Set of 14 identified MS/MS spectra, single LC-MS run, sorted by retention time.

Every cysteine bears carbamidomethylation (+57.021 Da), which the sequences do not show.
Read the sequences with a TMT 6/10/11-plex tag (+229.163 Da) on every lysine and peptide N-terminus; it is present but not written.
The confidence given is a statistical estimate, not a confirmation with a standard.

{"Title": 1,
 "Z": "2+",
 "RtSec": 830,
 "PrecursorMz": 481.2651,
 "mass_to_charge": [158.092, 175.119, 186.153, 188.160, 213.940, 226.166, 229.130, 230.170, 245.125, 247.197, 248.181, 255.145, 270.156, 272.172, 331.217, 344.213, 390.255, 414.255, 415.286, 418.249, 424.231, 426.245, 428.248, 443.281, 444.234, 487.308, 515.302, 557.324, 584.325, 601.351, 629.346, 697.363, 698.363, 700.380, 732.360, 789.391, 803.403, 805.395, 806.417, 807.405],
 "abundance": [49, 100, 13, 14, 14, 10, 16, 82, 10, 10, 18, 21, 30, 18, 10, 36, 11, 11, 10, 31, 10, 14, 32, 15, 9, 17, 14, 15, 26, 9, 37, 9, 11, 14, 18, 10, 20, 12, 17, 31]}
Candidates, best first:
* PSTNASR	highly likely
Modifications: only the fixed ones | Calculated monoisotopic mass: 960.5191 Da | Matched intensity: 40% | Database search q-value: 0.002 | Neutral mass: 960.516 Da
Labelled peaks:
y1-NH3 158.092
y1 175.119
cleaved tag 230.170
y2-NH3 245.125
b2 414.255
a3 487.308
b3 515.302
a4 601.351
b4 629.346
b5 700.380

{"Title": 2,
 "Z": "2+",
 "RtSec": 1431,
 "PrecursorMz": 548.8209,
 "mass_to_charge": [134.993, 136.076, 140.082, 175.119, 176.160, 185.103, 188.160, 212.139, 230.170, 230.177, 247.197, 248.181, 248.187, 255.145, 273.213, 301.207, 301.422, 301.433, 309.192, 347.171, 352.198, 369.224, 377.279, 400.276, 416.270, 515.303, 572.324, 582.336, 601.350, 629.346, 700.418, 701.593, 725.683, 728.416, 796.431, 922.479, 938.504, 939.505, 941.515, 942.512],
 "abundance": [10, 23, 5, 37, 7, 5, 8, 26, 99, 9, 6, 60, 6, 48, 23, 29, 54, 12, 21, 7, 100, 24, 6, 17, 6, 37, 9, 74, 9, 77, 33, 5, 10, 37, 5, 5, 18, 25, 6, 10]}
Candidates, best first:
* AVDGGVPPR	almost certain
Modifications: only the fixed ones | Calculated monoisotopic mass: 1095.6239 Da | Matched intensity: 65% | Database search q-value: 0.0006 | Neutral mass: 1095.627 Da
Labelled peaks:
y1 175.119
cleaved tag 230.170
y2-NH3 255.145
a1 273.213
b1 301.207
y3-NH3 352.198
y3 369.224
b2 400.276
b3 515.303
b4 572.324
y6 582.336
a5 601.350
b5 629.346
a6 700.418
b6 728.416
y8 796.431

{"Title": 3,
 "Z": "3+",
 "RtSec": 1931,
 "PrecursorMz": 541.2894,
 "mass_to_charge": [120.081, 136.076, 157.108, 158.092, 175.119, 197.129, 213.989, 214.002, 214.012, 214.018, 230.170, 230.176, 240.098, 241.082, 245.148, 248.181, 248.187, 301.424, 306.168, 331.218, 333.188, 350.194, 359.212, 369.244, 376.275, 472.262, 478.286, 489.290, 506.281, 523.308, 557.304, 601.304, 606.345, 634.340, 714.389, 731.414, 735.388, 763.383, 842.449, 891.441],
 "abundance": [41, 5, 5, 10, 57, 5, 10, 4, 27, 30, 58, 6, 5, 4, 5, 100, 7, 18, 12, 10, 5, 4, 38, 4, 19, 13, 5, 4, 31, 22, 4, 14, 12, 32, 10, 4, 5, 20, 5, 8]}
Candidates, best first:
* EFQEQLESARR	almost certain
Modifications: only the fixed ones | Calculated monoisotopic mass: 1620.8423 Da | Matched intensity: 57% | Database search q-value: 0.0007 | Neutral mass: 1620.846 Da
Labelled peaks:
imm F 120.081
y1-H2O 157.108
y1-NH3 158.092
y1 175.119
cleaved tag 230.170
y4²⁺ 245.148
y2 331.218
b1 359.212
y4-NH3 472.262
a2 478.286
y4 489.290
b2 506.281
y5-NH3 601.304
a3 606.345
b3 634.340
y6-NH3 714.389
y6 731.414
a4 735.388
b4 763.383
y7-NH3 842.449
b5 891.441

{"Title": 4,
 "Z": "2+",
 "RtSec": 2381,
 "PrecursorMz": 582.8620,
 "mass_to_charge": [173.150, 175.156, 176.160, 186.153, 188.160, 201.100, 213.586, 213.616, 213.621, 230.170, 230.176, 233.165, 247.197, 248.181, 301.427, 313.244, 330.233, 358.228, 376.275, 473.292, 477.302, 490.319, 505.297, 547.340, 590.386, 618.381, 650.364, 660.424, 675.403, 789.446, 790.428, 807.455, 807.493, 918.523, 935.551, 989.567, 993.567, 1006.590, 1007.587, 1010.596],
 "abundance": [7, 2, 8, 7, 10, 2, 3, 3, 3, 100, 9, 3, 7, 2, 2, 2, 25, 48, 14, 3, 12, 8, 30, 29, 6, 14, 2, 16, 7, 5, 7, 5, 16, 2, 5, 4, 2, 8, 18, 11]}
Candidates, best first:
* LFGAGGGK	almost certain
Modifications: only the fixed ones | Calculated monoisotopic mass: 1163.7068 Da | Matched intensity: 40% | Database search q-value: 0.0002 | Neutral mass: 1163.709 Da
Labelled peaks:
cleaved tag 230.170
y1 376.275
y3-NH3 473.292
b2 490.319
b3 547.340
a4 590.386
b4 618.381
b5 675.403
b7 789.446

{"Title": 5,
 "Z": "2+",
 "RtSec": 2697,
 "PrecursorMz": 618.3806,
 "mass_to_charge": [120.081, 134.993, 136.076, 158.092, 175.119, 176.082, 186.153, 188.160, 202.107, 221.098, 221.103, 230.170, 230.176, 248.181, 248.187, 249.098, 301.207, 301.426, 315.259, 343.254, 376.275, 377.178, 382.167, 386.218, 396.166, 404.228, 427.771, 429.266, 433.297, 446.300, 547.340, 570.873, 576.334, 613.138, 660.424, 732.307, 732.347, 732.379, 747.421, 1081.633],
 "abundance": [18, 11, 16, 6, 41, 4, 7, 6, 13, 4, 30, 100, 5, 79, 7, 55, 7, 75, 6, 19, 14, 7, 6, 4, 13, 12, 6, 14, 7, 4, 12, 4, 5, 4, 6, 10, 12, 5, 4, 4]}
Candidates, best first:
* AQFLNGK	highly likely
Modifications: only the fixed ones | Calculated monoisotopic mass: 1234.7440 Da | Matched intensity: 28% | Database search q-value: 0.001 | Neutral mass: 1234.747 Da
Labelled peaks:
imm F 120.081
cleaved tag 230.170
b1 301.207
y1 376.275
b2 429.266
y2 433.297
y3 547.340
b3 576.334
y4 660.424

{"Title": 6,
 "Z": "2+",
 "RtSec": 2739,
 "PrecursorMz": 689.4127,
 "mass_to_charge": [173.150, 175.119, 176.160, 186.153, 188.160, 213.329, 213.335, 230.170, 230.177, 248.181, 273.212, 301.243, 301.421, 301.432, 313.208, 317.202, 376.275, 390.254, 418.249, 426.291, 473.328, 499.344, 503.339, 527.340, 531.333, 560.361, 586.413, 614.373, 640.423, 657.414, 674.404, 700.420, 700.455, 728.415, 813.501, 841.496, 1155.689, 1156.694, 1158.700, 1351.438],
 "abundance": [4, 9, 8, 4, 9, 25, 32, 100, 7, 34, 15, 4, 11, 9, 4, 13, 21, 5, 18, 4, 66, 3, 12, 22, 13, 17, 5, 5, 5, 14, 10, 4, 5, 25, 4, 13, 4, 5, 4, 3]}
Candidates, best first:
* STLM[+15.9949]NLPK	almost certain
Modifications: oxidation on M4 | Calculated monoisotopic mass: 1376.8103 Da | Matched intensity: 55% | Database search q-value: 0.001 | Neutral mass: 1376.811 Da
Labelled peaks:
cleaved tag 230.170
b1 317.202
y1 376.275
a2 390.254
b2 418.249
y2 473.328
a3 503.339
b3 531.333
y3 586.413
b4-CH4SO 614.373
precursor-CH4SO²⁺ 657.414
y4 700.455
b5-CH4SO 728.415
b6-CH4SO 841.496

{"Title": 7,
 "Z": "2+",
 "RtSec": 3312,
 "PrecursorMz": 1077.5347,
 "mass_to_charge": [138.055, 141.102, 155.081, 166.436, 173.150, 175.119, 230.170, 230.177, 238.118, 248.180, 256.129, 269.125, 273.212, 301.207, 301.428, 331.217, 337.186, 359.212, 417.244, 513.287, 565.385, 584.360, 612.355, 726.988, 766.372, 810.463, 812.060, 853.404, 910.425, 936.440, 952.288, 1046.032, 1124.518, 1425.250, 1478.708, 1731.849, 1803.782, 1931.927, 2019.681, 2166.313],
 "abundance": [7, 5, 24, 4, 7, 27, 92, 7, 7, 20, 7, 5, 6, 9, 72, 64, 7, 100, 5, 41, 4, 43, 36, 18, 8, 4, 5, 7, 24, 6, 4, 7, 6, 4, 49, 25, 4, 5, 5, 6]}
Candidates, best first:
* EPGVPASVSTM[+15.9949]SYGELER	highly likely
Modifications: oxidation on M11 | Calculated monoisotopic mass: 2153.0513 Da | Matched intensity: 66% | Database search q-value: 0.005 | Neutral mass: 2153.055 Da
Labelled peaks:
y1 175.119
cleaved tag 230.170
int(PAS-H2O) 238.118
int(PAS) 256.129
a1 331.217
b1 359.212
y3 417.244
b3 513.287
a4 584.360
b4 612.355
y6 766.372
y7 853.404
y8-CH4SO 936.440
y10-CH4SO 1124.518
y14-CH4SO 1478.708
y17-CH4SO 1731.849

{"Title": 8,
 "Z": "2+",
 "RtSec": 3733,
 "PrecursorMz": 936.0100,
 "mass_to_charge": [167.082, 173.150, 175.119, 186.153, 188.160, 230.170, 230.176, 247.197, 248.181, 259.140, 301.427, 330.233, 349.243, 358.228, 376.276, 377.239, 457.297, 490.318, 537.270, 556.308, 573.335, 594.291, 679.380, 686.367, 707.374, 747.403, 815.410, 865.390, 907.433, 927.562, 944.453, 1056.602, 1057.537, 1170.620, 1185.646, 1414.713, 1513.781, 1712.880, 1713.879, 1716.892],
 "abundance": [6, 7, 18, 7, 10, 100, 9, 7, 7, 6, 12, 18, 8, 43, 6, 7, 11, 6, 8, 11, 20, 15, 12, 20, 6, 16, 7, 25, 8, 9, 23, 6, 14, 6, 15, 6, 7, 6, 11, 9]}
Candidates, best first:
* QVNDEELLQPSLTR	almost certain
Modifications: only the fixed ones | Calculated monoisotopic mass: 1869.9999 Da | Matched intensity: 62% | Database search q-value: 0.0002 | Neutral mass: 1870.005 Da
Labelled peaks:
y1 175.119
cleaved tag 230.170
y2-NH3 259.140
a1 330.233
b1 358.228
b2 457.297
y5-NH3 556.308
y5 573.335
b4 686.367
b5 815.410
y8 927.562
b6 944.453
y9 1056.602
b7 1057.537
b8 1170.620
y10 1185.646
y12 1414.713
y13 1513.781

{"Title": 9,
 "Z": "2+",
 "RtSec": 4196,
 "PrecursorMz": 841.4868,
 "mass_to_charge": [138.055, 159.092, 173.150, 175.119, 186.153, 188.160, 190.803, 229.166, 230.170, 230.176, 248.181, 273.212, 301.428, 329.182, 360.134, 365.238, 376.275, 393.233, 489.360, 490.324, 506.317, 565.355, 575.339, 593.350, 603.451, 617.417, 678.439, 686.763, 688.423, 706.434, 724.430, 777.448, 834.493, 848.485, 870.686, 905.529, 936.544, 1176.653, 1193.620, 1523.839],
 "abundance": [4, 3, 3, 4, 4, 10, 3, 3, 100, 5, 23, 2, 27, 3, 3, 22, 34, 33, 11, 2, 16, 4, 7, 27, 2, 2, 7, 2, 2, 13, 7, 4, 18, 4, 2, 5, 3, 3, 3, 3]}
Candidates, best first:
* YLSIQACQIK	almost certain
Modifications: only the fixed ones | Calculated monoisotopic mass: 1680.9639 Da | Matched intensity: 74% | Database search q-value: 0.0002 | Neutral mass: 1680.959 Da
Labelled peaks:
cleaved tag 230.170
int(SIQ) 329.182
int(QAC) 360.134
a1 365.238
y1 376.275
b1 393.233
y2 489.360
b2 506.317
a3 565.355
b3-H2O 575.339
b3 593.350
y3 617.417
a4 678.439
b4-H2O 688.423
b4 706.434
y4 777.448
b5 834.493
y5 848.485
b6 905.529
y8 1176.653
b8 1193.620

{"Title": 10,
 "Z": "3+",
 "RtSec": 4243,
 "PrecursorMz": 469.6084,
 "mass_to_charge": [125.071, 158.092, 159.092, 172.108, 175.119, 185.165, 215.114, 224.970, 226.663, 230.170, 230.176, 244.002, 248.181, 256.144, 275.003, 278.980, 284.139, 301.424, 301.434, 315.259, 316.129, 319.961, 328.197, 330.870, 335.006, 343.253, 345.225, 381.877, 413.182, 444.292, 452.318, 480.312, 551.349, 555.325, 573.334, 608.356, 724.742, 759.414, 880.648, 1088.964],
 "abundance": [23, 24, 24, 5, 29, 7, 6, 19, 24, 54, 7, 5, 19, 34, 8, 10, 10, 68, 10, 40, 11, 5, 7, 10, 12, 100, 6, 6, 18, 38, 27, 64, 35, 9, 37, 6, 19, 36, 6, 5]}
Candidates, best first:
* LHAPWEVLGR	almost certain
Modifications: only the fixed ones | Calculated monoisotopic mass: 1405.8033 Da | Matched intensity: 69% | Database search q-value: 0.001 | Neutral mass: 1405.803 Da
Labelled peaks:
y1-NH3 158.092
imm W 159.092
y1 175.119
y2-NH3 215.114
cleaved tag 230.170
int(PW-CO) 256.144
int(PW) 284.139
a1 315.259
int(WE) 316.129
y3-NH3 328.197
b1 343.253
y3 345.225
int(PWE) 413.182
y4 444.292
a2 452.318
b2 480.312
b3 551.349
y5-H2O 555.325
y5 573.334
y6 759.414

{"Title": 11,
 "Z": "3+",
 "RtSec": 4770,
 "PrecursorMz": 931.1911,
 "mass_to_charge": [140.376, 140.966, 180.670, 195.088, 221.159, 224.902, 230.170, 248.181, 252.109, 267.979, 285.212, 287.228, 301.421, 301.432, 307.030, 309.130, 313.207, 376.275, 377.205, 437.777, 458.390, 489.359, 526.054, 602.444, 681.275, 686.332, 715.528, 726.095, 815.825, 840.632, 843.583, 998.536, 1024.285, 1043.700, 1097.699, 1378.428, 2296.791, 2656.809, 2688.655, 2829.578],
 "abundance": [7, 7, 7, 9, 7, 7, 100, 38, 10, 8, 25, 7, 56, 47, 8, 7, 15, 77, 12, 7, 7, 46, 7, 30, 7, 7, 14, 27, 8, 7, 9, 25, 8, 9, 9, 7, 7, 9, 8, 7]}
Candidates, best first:
* M[+15.9949]PLATSTDHGHNLQTVQLLIK	highly likely
Modifications: oxidation on M1 | Calculated monoisotopic mass: 2790.5468 Da | Matched intensity: 46% | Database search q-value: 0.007 | Neutral mass: 2790.551 Da
Labelled peaks:
cleaved tag 230.170
int(GHN) 309.130
y1 376.275
b1 377.205
y2 489.359
y3 602.444
y4 715.528
y5 843.583
b8-CH4SO 998.536
y7 1043.700

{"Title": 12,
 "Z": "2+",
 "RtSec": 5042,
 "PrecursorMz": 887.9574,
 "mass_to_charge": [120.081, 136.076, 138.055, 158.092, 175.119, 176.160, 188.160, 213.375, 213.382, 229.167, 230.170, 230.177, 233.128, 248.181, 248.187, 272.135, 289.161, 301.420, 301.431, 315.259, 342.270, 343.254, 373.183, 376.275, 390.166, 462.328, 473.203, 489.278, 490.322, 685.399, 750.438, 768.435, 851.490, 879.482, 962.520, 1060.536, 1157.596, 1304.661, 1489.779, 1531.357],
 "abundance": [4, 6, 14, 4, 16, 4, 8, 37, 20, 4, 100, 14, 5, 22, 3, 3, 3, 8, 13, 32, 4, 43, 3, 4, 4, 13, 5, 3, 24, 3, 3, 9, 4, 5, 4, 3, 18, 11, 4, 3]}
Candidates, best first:
* IFPYEM[+15.9949]LM[+15.9949]VTNR	almost certain
Modifications: oxidation on M6 and oxidation on M8 | Calculated monoisotopic mass: 1773.8997 Da | Matched intensity: 57% | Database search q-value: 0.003 | Neutral mass: 1773.900 Da
Labelled peaks:
imm F 120.081
imm Y 136.076
y1-NH3 158.092
y1 175.119
cleaved tag 230.170
y2-NH3 272.135
y2 289.161
a1 315.259
b1 343.254
y3-NH3 373.183
int(PYE) 390.166
a2 462.328
y4 489.278
b2 490.322
y6-CH4SO 685.399
b4 750.438
a5 851.490
b5 879.482
b6-CH4SO 962.520

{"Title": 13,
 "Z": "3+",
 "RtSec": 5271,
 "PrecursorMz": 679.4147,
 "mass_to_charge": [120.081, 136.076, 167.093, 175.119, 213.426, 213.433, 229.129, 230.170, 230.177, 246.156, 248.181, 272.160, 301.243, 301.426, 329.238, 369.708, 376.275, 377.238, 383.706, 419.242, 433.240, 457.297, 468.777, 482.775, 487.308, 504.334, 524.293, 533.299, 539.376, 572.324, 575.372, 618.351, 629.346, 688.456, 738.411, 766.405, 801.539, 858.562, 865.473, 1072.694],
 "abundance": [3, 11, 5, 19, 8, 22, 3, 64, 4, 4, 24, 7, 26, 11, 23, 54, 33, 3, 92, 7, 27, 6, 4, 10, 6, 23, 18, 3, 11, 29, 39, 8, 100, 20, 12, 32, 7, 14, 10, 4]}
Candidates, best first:
* LNDGHVVTLGLLAQK	almost certain
Modifications: only the fixed ones | Calculated monoisotopic mass: 2035.2196 Da | Matched intensity: 70% | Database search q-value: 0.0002 | Neutral mass: 2035.222 Da
Labelled peaks:
cleaved tag 230.170
int(TLG) 272.160
y1 376.275
b5²⁺ 383.706
b6²⁺ 433.240
b2 457.297
b7²⁺ 482.775
y2-NH3 487.308
y2 504.334
b8-H2O²⁺ 524.293
b8²⁺ 533.299
b3 572.324
y3 575.372
b10²⁺ 618.351
b4 629.346
y4 688.456
a5 738.411
b5 766.405
y5 801.539
y6 858.562
b6 865.473
y8 1072.694

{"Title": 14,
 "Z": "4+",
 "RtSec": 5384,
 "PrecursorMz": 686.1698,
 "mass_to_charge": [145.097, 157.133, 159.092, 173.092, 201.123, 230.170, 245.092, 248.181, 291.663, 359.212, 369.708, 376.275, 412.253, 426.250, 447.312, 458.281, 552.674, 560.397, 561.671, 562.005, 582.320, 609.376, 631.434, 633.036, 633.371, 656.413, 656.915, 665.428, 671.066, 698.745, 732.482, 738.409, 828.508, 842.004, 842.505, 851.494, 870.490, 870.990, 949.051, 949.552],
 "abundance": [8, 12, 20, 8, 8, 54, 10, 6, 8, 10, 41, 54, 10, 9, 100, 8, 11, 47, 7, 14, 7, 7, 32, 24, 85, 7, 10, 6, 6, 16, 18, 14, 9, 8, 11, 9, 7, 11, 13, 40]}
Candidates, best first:
* EVFRPLKPAGEVDLTALAK	almost certain
Modifications: only the fixed ones | Calculated monoisotopic mass: 2740.6460 Da | Matched intensity: 55% | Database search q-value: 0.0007 | Neutral mass: 2740.650 Da
Labelled peaks:
int(TA-CO) 145.097
int(TA) 173.092
cleaved tag 230.170
b1 359.212
y1 376.275
y2 447.312
b2 458.281
y3 560.397
b11³⁺ 561.671
b11³⁺ 13C 562.005
y4 631.434
b13³⁺ 633.036
b7-NH3²⁺ 656.413
b7-NH3²⁺ 13C 656.915
y5 732.482
b11²⁺ 842.004
b11²⁺ 13C 842.505
b13²⁺ 949.051

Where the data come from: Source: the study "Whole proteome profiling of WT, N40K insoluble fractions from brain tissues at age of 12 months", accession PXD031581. Material from Mus musculus was analysed. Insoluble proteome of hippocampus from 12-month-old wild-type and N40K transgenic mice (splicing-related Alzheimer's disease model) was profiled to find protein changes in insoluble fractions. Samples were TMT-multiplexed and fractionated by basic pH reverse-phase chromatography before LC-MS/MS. Sample conditions: run type: fraction series; material: hippocampus; time: 12 months of age; extract: RIPA-insoluble fraction (8 M urea, 2% SDS); tmt mix: wild type and N40K transgenic; fraction: 28. Cleaved with trypsin. Peptides were fragmented with HCD and the spectra were recorded on Q Exactive HF.